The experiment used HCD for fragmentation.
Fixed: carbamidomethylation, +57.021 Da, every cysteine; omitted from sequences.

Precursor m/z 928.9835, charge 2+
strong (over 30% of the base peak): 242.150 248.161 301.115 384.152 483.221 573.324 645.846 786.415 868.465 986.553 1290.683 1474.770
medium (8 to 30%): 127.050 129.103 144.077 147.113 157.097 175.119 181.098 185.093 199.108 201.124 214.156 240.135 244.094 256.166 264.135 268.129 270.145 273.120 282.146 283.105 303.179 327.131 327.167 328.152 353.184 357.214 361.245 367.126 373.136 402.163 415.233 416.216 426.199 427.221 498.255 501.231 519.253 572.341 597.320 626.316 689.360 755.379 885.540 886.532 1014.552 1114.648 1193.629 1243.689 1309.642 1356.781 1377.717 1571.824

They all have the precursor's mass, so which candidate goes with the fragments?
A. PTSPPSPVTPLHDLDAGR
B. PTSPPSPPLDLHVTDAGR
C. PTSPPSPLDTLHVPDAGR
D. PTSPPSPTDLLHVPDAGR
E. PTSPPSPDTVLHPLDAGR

Answer: B
The b and y ions that match come to 12 for A, 15 for B, 12 for C, 12 for D and 12 for E.

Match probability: 0.99
Ion assignments: 175.119 -> y1, 181.098 -> b2-H2O, 199.108 -> b2, 244.094 -> DAG internal, 264.135 -> SPP-H2O internal, 268.129 -> b3-H2O, 282.146 -> SPP internal, 303.179 -> y3, 519.253 -> y5, 597.320 -> y11^2+, 645.846 -> y12^2+, 689.360 -> y13^2+, 755.379 -> y7, 786.415 -> y15^2+, 868.465 -> y8, 1193.629 -> y11, 1290.683 -> y12, 1377.717 -> y13, 1474.770 -> y14, 1571.824 -> y15